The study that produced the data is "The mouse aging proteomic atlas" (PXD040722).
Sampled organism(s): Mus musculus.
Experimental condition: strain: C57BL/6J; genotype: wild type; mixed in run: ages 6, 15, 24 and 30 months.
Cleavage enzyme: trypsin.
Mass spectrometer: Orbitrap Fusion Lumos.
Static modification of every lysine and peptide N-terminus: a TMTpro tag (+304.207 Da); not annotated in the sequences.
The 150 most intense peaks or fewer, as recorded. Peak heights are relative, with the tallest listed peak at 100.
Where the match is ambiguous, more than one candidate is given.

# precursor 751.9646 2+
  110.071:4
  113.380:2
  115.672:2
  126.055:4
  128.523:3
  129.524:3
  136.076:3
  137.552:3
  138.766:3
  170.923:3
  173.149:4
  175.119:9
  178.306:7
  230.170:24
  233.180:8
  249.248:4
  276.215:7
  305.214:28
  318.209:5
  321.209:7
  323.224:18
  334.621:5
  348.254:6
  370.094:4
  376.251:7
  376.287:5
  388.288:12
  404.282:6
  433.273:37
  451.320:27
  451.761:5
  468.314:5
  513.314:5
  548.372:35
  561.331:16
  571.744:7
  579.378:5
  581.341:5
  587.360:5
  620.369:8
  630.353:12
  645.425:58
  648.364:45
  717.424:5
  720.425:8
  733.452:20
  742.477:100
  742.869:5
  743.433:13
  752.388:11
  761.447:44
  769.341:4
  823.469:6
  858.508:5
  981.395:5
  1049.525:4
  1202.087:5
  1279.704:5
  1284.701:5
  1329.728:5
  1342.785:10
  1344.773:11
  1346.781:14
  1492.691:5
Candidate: QQSLPPPK [confident]
Chemical formula: C56[13C]14H117N13[15N]4O18
Calculated monoisotopic mass: 1501.9114 Da
Cleavages seen: 7 of 7
Protein: LIM and calponin homology domains-containing protein 1 (Limch1, Q3UH68)
Residues: 491-498
Precursor neutral mass: 1501.915 Da
Residues the ladder does not order: none
Labelled peaks: 451.320 = y1, 548.372 = y2, 645.425 = y3, 742.477 = y4, 433.273 = b1, 561.331 = b2, 648.364 = b3, 761.447 = b4, 630.353 = b3-H2O, 743.433 = b4-H2O, 620.369 = a3, 733.452 = a4, 305.214 = intact tag